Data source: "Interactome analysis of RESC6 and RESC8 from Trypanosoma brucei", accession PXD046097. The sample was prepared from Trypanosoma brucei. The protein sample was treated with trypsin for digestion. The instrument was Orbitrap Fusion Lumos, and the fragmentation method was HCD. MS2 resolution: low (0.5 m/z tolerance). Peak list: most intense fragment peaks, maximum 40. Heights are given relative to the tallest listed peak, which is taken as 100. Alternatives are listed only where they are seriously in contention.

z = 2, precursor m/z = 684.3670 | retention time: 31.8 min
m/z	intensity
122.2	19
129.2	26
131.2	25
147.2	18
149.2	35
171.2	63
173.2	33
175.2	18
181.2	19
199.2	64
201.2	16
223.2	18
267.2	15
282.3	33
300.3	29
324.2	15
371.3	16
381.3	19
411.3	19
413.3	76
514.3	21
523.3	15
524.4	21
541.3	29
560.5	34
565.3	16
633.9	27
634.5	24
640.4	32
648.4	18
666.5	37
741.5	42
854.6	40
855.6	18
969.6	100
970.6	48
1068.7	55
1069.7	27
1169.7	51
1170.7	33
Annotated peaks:
* 147.2 = y(1)
* 413.3 = y(3)
* 541.3 = y(4)
* 640.4 = y(5)
* 741.5 = y(6)
* 854.6 = y(7)
* 969.6 = y(8)
* 1068.7 = y(9)
* 1169.7 = y(10)
* 633.9 = y(11)^2
* 199.2 = b(2)
* 300.3 = b(3)
* 514.3 = b(5)
* 129.2 = y(1)-18
* 523.3 = y(4)-18
* 524.4 = y(4)-17
* 181.2 = b(2)-18
* 282.3 = b(3)-18
* 381.3 = b(4)-18
* 171.2 = a(2)
* 371.3 = y(6)^2 or a(4)
* 855.6 = y(7) M+1
* 970.6 = y(8) M+1
* 1069.7 = y(9) M+1
* 1170.7 = y(10) M+1
Peptide call: TPTVDLTVQHEK (99%)
Monoisotopic mass: 1366.7092 Da; Precursor error: +7.5 ppm; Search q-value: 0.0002; Species: Trypanosoma brucei; Precursor neutral mass: 1366.719 Da; Residues the ladder does not order: H10-E11